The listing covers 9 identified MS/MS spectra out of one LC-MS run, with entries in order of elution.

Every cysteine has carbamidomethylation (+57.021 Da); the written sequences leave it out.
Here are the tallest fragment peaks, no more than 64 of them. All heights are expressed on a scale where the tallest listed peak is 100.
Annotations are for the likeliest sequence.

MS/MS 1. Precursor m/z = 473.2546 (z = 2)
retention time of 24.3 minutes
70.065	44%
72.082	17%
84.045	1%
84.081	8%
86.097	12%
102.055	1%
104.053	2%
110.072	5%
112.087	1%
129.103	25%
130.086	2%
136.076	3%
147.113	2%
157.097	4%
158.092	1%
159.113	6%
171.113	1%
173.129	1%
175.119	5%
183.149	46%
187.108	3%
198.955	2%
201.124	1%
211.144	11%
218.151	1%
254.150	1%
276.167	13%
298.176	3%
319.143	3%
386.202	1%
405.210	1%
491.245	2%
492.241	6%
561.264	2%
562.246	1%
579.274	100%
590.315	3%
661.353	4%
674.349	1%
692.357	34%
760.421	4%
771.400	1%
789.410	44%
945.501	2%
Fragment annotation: [(175.119, "y1"), (276.167, "y2"), (405.210, "y3"), (492.241, "y4"), (579.274, "y5"), (692.357, "y6"), (789.410, "y7"), (157.097, "b2"), (254.150, "b3"), (158.092, "y1-NH3"), (561.264, "y5-H2O"), (562.246, "y5-NH3"), (674.349, "y6-H2O"), (386.202, "y7-H2O++"), (129.103, "a2"), (945.501, "p"), (173.129, "internal IS-CO"), (183.149, "internal PI-CO"), (201.124, "internal IS"), (211.144, "internal PI"), (298.176, "internal PIS"), (70.065, "P immonium"), (72.082, "V immonium"), (84.045, "E-H2O immonium"), (86.097, "L/I immonium"), (102.055, "E immonium"), (112.087, "R-NH3 immonium")]
Top candidate: GVPISSETR
Confidence: 99%
Molecular formula: C39H68N12O15
Theoretical neutral mass: 944.4927 Da
Mass error: +2.0 ppm
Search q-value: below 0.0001
Measured neutral mass: 944.495 Da
Order not fixed by the main ion series: G1-V2
Apparently also in the isolation window: SVVAVGSEAK (2+), giving y1 147.113, b2 187.108, y2 218.151, y5 491.245, y6 590.315, y7 661.353, y8 760.421

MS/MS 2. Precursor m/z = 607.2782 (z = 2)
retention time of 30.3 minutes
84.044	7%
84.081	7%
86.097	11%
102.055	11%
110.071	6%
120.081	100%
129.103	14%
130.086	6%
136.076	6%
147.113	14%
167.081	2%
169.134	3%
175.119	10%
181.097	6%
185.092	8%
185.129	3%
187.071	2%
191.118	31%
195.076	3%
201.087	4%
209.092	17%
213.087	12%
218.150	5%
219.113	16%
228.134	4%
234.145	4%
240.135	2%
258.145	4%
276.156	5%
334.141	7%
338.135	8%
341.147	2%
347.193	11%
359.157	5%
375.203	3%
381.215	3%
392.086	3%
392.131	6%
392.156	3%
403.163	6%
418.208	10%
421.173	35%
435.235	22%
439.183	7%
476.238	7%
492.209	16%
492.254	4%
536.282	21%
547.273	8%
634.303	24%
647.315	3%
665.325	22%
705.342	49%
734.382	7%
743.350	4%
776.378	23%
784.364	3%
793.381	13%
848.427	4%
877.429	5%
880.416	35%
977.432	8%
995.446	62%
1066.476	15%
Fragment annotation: [(175.119, "y1"), (435.235, "y3"), (536.282, "y4"), (665.325, "y5"), (793.381, "y6"), (880.416, "y7"), (995.446, "y8"), (1066.476, "y9"), (219.113, "b2"), (334.141, "b3"), (421.173, "b4"), (418.208, "y3-NH3"), (647.315, "y5-H2O"), (977.432, "y8-H2O"), (403.163, "b4-H2O"), (191.118, "a2"), (187.071, "internal AD"), (341.147, "internal QET-H2O"), (359.157, "internal QET"), (84.044, "E-H2O immonium"), (102.055, "E immonium"), (120.081, "F immonium"), (136.076, "Y immonium")]
Top candidate: FADSQETPYR
Confidence: 99%
Molecular formula: C53H76N14O19
Theoretical neutral mass: 1212.5411 Da
Mass error: +0.6 ppm
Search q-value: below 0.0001
Measured neutral mass: 1212.542 Da
Order not fixed by the main ion series: P8-Y9

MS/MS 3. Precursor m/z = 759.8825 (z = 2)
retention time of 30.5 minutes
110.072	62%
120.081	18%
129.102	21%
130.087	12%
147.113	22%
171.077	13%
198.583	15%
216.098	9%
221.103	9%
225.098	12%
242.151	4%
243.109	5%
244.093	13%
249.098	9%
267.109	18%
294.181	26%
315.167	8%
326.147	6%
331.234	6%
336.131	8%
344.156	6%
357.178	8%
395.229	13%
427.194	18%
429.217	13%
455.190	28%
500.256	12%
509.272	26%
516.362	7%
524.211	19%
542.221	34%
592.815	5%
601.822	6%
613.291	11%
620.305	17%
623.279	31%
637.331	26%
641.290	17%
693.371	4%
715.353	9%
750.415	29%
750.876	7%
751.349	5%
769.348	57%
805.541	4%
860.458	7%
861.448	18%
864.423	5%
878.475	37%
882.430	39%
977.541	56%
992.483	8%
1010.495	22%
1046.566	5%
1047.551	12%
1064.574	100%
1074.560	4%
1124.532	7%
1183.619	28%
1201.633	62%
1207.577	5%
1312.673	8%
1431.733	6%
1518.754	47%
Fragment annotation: [(147.113, "y1"), (294.181, "y2"), (395.229, "y3"), (509.272, "y4"), (637.331, "y5"), (750.415, "y6"), (878.475, "y7"), (977.541, "y8"), (1064.574, "y9"), (1201.633, "y10"), (1431.733, "y12"), (455.190, "b4"), (542.221, "b5"), (641.290, "b6"), (769.348, "b7"), (882.430, "b8"), (1010.495, "b9"), (1124.532, "b10"), (613.291, "b11++"), (129.102, "y1-H2O"), (130.087, "y1-NH3"), (620.305, "y5-NH3"), (860.458, "y7-H2O"), (861.448, "y7-NH3"), (1046.566, "y9-H2O"), (1047.551, "y9-NH3"), (1183.619, "y10-H2O"), (1312.673, "y11-H2O"), (171.077, "b2-H2O"), (524.211, "b5-H2O"), (623.279, "b6-H2O"), (864.423, "b8-H2O"), (992.483, "b9-H2O"), (1207.577, "b11-H2O"), (427.194, "a4"), (750.876, "p-H2O++"), (1518.754, "p"), (216.098, "internal NT"), (225.098, "internal HS"), (242.151, "internal QI"), (243.109, "internal QN"), (249.098, "internal EH-H2O"), (267.109, "internal EH"), (315.167, "internal SVQ"), (326.147, "internal QNT-H2O"), (344.156, "internal QNT"), (110.072, "H immonium"), (120.081, "F immonium")]
Top candidate: STEHSVQIQNTFK
Confidence: 99%
Molecular formula: C65H103N19O23
Theoretical neutral mass: 1517.7474 Da
Mass error: +2.0 ppm
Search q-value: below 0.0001
Measured neutral mass: 1517.750 Da
Order not fixed by the main ion series: T2-E3

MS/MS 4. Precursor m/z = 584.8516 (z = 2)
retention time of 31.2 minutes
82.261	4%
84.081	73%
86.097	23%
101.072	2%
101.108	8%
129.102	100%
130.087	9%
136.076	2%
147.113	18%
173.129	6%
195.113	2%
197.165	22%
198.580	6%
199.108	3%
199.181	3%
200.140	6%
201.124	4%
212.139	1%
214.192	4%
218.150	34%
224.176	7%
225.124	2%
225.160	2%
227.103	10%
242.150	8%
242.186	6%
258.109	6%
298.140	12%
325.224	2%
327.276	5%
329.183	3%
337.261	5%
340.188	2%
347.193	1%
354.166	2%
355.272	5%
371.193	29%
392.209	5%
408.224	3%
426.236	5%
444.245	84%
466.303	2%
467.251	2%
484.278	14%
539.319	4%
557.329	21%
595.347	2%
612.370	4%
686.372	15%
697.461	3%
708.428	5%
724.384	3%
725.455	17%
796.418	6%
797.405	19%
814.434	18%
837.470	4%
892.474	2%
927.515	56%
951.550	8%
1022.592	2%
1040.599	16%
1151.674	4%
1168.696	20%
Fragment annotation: [(147.113, "y1"), (218.150, "y2"), (347.193, "y3"), (444.245, "y4"), (557.329, "y5"), (686.372, "y6"), (814.434, "y7"), (927.515, "y8"), (1040.599, "y9"), (242.186, "b2"), (355.272, "b3"), (612.370, "b5"), (725.455, "b6"), (951.550, "b8"), (1022.592, "b9"), (129.102, "y1-H2O"), (130.087, "y1-NH3"), (200.140, "y2-H2O"), (201.124, "y2-NH3"), (329.183, "y3-H2O"), (426.236, "y4-H2O"), (539.319, "y5-H2O"), (796.418, "y7-H2O"), (797.405, "y7-NH3"), (224.176, "b2-H2O"), (225.160, "b2-NH3"), (337.261, "b3-H2O"), (466.303, "b4-NH3"), (595.347, "b5-NH3"), (708.428, "b6-NH3"), (101.108, "a1"), (214.192, "a2"), (327.276, "a3"), (697.461, "a6"), (1168.696, "p"), (199.108, "internal PE-CO"), (227.103, "internal PE"), (242.150, "internal IQ"), (258.109, "internal QE"), (298.140, "internal PEA"), (340.188, "internal ELP"), (371.193, "internal IQE"), (484.278, "internal IIQE"), (84.081, "K-NH3 immonium"), (86.097, "L/I immonium"), (101.072, "Q immonium")]
Top candidate: KIIQELPEAK
Confidence: 99%
Molecular formula: C53H93N13O16
Theoretical neutral mass: 1167.6863 Da
Mass error: +2.0 ppm
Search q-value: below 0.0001
Measured neutral mass: 1167.689 Da
Order not fixed by the main ion series: none

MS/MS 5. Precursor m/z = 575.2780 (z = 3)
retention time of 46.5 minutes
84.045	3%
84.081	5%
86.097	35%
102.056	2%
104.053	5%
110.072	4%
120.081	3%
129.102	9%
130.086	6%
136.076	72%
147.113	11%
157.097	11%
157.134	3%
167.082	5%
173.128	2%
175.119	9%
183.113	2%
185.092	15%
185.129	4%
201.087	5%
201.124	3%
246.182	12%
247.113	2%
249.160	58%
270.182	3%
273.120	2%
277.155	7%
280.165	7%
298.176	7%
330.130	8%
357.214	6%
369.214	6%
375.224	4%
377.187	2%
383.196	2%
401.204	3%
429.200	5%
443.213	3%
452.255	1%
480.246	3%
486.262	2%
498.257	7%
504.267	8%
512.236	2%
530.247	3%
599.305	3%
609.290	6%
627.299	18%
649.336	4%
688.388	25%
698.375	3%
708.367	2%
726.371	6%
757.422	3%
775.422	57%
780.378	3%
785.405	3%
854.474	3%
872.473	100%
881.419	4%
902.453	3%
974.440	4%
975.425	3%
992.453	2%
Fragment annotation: [(147.113, "y1"), (649.336, "y6"), (780.378, "y7"), (881.419, "y8"), (185.129, "b2"), (129.102, "y1-H2O"), (130.086, "y1-NH3"), (157.134, "a2"), (84.045, "Q-NH3 immonium"), (84.081, "K-NH3 immonium"), (86.097, "L/I immonium"), (104.053, "M immonium")]
Top candidate: IAMAGDGQVTMGNTVMK
Confidence: 90%
Molecular formula: C70H122N20O24S3
Theoretical neutral mass: 1722.8103 Da
Mass error: +1.1 ppm
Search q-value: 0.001
Measured neutral mass: 1722.812 Da
Order not fixed by the main ion series: I1-A2, M3-V9, G12-M16

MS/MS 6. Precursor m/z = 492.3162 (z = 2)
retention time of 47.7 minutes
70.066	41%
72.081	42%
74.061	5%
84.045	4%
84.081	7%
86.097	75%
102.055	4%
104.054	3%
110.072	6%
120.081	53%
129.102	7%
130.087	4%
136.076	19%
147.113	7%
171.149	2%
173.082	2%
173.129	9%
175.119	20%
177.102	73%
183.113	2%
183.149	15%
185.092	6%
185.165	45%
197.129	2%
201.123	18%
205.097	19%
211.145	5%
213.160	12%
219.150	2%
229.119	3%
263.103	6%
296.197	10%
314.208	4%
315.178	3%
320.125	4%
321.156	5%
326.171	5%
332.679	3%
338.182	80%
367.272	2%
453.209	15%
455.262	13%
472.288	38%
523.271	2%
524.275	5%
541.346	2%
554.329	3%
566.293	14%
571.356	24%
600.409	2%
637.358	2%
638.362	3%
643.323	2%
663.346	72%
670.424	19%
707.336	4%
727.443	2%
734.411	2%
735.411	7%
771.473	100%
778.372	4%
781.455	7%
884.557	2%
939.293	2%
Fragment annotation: [(175.119, "y1"), (472.288, "y4"), (571.356, "y5"), (670.424, "y6"), (771.473, "y7"), (884.557, "y8"), (213.160, "b2"), (314.208, "b3"), (455.262, "y4-NH3"), (554.329, "y5-NH3"), (296.197, "b3-H2O"), (185.165, "a2"), (173.129, "internal TV-CO"), (183.113, "internal TV-H2O"), (185.092, "internal PS"), (197.129, "internal VP"), (201.123, "internal TV"), (70.066, "P immonium"), (72.081, "V immonium"), (74.061, "T immonium"), (86.097, "L/I immonium")]
Top candidate: VITVVPSLR
Confidence: 99%
Molecular formula: C45H82N12O12
Theoretical neutral mass: 982.6175 Da
Mass error: +0.3 ppm
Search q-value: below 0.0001
Measured neutral mass: 982.618 Da
Order not fixed by the main ion series: P6-L8
Apparently also in the isolation window: GFDPIDYR (2+), giving b2 205.097, b3 320.125, y2 338.182, y3 453.209, y4 566.293, y5 663.346, y6 778.372

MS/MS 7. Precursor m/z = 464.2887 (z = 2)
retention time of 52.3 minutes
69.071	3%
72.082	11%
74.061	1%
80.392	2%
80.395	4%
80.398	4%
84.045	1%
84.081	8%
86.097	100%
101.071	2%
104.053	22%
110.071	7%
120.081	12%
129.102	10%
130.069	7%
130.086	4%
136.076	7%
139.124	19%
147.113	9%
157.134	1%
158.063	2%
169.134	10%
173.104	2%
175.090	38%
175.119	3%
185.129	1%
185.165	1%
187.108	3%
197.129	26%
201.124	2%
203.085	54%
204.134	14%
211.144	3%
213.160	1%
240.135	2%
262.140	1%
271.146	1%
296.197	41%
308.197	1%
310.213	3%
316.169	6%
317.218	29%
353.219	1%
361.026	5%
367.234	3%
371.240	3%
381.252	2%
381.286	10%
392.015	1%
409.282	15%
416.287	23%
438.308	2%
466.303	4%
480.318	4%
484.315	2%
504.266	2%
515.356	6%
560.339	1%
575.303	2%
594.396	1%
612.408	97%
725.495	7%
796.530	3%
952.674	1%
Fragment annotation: [(147.113, "y1"), (204.134, "y2"), (317.218, "y3"), (416.287, "y4"), (515.356, "y5"), (612.408, "y6"), (725.495, "y7"), (796.530, "y8"), (203.085, "b2"), (316.169, "b3"), (129.102, "y1-H2O"), (130.086, "y1-NH3"), (187.108, "y2-NH3"), (175.090, "a2"), (157.134, "internal AI-CO"), (169.134, "internal PV-CO"), (185.129, "internal AI"), (185.165, "internal VL-CO"), (197.129, "internal PV"), (211.144, "internal IP"), (213.160, "internal VL"), (296.197, "internal PVV"), (310.213, "internal IPV"), (381.252, "internal AIPV"), (409.282, "internal IPVV"), (466.303, "internal PVVLG"), (72.082, "V immonium"), (84.081, "K-NH3 immonium"), (86.097, "L/I immonium"), (104.053, "M immonium")]
Top candidate: MAIPVVLGK
Confidence: 99%
Molecular formula: C43H78N10O10S
Theoretical neutral mass: 926.5623 Da
Mass error: +0.6 ppm
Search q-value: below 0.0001
Measured neutral mass: 926.563 Da
Order not fixed by the main ion series: none

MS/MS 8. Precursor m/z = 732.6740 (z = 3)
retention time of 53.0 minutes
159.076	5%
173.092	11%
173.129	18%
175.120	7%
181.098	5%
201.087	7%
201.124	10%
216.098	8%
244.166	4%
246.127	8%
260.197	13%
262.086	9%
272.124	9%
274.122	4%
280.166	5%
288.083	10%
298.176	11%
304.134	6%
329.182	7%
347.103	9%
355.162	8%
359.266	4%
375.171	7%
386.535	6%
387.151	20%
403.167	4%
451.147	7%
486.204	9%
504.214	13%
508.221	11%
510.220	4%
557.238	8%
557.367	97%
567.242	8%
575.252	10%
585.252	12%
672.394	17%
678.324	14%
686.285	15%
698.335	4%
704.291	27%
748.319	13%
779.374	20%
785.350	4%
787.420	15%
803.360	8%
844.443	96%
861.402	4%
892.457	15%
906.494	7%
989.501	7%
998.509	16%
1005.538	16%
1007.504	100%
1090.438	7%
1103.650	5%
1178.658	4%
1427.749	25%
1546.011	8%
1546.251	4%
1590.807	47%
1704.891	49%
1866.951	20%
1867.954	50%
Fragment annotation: [(260.197, "y2"), (359.266, "y3"), (557.367, "y5"), (672.394, "y6"), (787.420, "y7"), (844.443, "y8"), (1007.504, "y9"), (173.092, "b2"), (304.134, "b3"), (375.171, "b4"), (504.214, "b5"), (575.252, "b6"), (704.291, "b7"), (803.360, "b8"), (1090.438, "b11"), (989.501, "y9-H2O"), (486.204, "b5-H2O"), (557.238, "b6-H2O"), (686.285, "b7-H2O"), (785.350, "b8-H2O"), (173.129, "internal TV-CO"), (201.087, "internal AE"), (201.124, "internal TV"), (272.124, "internal AEA"), (274.122, "internal AMA"), (280.166, "internal PTV-H2O"), (288.083, "internal GDD"), (298.176, "internal PTV"), (387.151, "internal VGDD"), (403.167, "internal AMAE"), (451.147, "internal YGDD")]
Top candidate: TAMAEAEVGDDVYGDDPTVIK
Confidence: 99%
Molecular formula: C93H146N22O37S
Theoretical neutral mass: 2194.9940 Da
Mass error: +2.8 ppm
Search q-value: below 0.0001
Measured neutral mass: 2195.000 Da
Order not fixed by the main ion series: T1-A2, G9-D11, P17-T18, I20-K21
Apparently also in the isolation window: GECILLTGISGCGK (2+), giving b3 347.103, y5 508.221, y7 678.324, y8 779.374, y9 892.457, y10 1005.538

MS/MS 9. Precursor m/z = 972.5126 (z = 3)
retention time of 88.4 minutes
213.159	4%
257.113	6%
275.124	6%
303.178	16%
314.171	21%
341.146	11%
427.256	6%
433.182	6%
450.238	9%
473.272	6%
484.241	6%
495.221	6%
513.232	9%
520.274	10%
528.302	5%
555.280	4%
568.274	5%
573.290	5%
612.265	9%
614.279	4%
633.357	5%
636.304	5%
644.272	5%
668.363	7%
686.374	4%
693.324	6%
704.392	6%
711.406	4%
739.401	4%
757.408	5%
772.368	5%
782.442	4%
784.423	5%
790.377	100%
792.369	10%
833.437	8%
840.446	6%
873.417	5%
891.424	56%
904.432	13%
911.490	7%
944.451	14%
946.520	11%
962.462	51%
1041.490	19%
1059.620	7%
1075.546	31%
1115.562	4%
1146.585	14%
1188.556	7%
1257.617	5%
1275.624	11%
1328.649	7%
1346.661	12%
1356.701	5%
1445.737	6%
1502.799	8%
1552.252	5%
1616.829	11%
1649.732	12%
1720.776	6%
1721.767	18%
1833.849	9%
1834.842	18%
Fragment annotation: [(450.238, "y4"), (636.304, "y6"), (693.324, "y7"), (790.377, "y8"), (891.424, "y9"), (962.462, "y10"), (1075.546, "y11"), (1146.585, "y12"), (1275.624, "y13"), (1346.661, "y14"), (1445.737, "y15"), (314.171, "b3"), (427.256, "b4"), (528.302, "b5"), (686.374, "b7"), (757.408, "b8"), (1115.562, "b12"), (1356.701, "b14"), (772.368, "y8-H2O"), (873.417, "y9-H2O"), (944.451, "y10-H2O"), (1257.617, "y13-H2O"), (1328.649, "y14-H2O"), (668.363, "b7-H2O"), (739.401, "b8-H2O"), (840.446, "b9-H2O"), (911.490, "b10-H2O"), (213.159, "internal LV"), (341.146, "internal PGGE"), (513.232, "internal PGGETA")]
Top candidate: AIEITSAATAEGLQLVAEALATPGGETAMK picked at isotope +1
Confidence: 90%
Molecular formula: C125H212N32O45S
Theoretical neutral mass: 2913.5005 Da
Measured neutral mass: 2914.516 Da (M+1 peak)
Order not fixed by the main ion series: A1-E3, S6-A7, T9-G12, L13-Q14, G25-E26, T27-K30

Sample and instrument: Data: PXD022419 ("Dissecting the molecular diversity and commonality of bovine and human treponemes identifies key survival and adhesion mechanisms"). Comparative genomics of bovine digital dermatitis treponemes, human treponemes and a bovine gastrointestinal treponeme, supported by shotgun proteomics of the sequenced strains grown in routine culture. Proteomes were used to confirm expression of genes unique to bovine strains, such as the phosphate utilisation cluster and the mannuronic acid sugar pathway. Experimental condition: organism: Treponema phagedenis; material: cell pellet. The digestion used trypsin. Recorded on Q Exactive.